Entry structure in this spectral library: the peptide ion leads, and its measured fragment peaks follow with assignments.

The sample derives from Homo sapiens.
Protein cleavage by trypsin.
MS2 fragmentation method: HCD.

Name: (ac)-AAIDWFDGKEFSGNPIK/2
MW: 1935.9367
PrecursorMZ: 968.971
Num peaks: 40
120.080 22 imm. F
129.102 32 y1-H2O
136.076 26
147.112 20 y1
157.133 29
159.091 39 imm. W
175.118 21
183.149 28
185.092 74 b2
213.087 18
259.595 17
270.180 40 a3
277.765 14
298.175 85 b3
299.211 24
300.154 86 int. AID
302.112 23 int. DW
322.647 19
332.360 18
357.249 62 y3
376.149 18
413.202 87 b4
435.208 64
471.290 23 y4
599.281 32 b5
615.346 23 y6
710.343 23
739.407 29
762.411 19 y7
762.872 22 y13 2+
763.370 61
869.333 20
891.447 30 y8
960.475 27
1076.575 100 y10
1183.447 34
1191.601 83 y11
1262.606 24
1338.664 39 y12
1339.678 60 y12 isotope
Match confidence: secure